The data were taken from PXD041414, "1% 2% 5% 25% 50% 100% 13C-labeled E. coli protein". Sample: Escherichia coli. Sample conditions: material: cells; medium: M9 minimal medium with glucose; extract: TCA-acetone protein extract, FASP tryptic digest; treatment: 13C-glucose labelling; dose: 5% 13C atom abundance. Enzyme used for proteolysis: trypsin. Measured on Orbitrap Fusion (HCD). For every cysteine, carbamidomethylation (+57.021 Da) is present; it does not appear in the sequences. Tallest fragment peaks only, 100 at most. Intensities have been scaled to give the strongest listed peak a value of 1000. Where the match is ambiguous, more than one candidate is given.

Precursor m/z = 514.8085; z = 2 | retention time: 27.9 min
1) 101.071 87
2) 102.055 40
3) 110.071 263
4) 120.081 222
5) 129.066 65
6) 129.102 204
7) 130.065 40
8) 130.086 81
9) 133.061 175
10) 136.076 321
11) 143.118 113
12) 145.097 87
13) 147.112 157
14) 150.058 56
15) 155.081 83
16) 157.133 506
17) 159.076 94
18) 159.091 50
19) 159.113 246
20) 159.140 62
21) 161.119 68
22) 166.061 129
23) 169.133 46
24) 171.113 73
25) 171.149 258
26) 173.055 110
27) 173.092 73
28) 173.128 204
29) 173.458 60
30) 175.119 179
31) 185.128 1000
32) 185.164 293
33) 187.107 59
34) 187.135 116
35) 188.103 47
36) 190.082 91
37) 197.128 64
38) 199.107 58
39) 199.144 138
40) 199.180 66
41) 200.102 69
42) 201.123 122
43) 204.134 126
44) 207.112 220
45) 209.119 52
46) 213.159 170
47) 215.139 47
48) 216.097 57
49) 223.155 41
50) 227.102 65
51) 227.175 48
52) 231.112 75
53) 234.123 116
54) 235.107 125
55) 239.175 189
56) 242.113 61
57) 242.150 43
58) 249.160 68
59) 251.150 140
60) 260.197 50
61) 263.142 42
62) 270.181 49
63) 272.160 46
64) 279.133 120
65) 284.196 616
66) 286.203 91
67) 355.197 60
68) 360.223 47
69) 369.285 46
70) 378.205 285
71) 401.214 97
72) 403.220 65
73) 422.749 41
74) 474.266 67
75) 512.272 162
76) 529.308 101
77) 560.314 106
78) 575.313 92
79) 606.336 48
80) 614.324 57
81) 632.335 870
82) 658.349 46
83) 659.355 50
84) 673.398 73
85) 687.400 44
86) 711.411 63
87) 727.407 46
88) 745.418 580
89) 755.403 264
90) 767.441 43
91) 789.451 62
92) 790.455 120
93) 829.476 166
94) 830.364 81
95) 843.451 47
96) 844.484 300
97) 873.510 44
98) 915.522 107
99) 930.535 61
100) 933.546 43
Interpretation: LAVLGTNGVGK (confidence 0.99)
PTMs: none | Theoretical neutral mass: 1027.6026 Da | Error: -0.1 ppm | Matched intensity: 38% | Backbone bonds with an ion: 9 of 10 | Protein: Probable ATP-binding protein YbiT (ybiT, P0A9U5) | Location: 348-358 | Protein's organism: Escherichia coli | Precursor neutral mass: 1027.602 Da
Fragment annotation:
ion	m/z
b2	185.128
y7	632.335
b3	284.196
y8	745.418
a2	157.133
y9	844.484
y1-H2O	129.102
y1	147.112
y2	204.134
y10	915.522
y6	575.313
y1-NH3	130.086
y5	474.266
y2-NH3	187.107
y7-H2O	614.324
int. VLG	270.181
y4	360.223
y8-H2O	727.407
int. LGT	272.160
y9 2+	422.749